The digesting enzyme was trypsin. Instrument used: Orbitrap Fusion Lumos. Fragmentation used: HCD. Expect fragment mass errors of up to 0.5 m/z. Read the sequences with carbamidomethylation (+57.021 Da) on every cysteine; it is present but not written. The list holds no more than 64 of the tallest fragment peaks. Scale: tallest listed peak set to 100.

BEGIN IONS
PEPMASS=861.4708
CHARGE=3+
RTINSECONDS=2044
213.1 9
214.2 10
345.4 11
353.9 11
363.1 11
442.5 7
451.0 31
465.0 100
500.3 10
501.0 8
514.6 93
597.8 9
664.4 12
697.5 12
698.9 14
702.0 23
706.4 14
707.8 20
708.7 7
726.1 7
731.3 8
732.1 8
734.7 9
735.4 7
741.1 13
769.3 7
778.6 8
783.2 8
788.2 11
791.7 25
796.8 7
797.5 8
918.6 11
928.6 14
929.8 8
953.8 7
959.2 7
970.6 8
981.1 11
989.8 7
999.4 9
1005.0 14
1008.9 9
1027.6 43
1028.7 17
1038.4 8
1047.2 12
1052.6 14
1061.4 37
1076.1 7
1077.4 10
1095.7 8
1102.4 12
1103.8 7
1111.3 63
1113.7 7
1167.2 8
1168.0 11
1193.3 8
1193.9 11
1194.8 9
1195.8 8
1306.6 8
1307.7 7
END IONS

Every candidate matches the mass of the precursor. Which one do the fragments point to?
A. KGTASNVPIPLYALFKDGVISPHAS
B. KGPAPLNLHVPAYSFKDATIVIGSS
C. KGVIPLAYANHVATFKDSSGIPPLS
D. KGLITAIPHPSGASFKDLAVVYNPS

B. Match counts for b and y ions: 0 for A, 16 for B, 6 for C and 5 for D.

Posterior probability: 0.99
Interpreted peaks: 363.1 = y4; 451.0 = b5; 465.0 = b9^2; 514.6 = b10^2; 707.8 = b20^3; 769.3 = y15-18^2; 796.8 = b15^2; 918.6 = b17^2; 928.6 = b9; 1005.0 = b19^2; 1027.6 = b10; 1028.7 = b10 iso1; 1061.4 = b20^2; 1167.2 = b22^2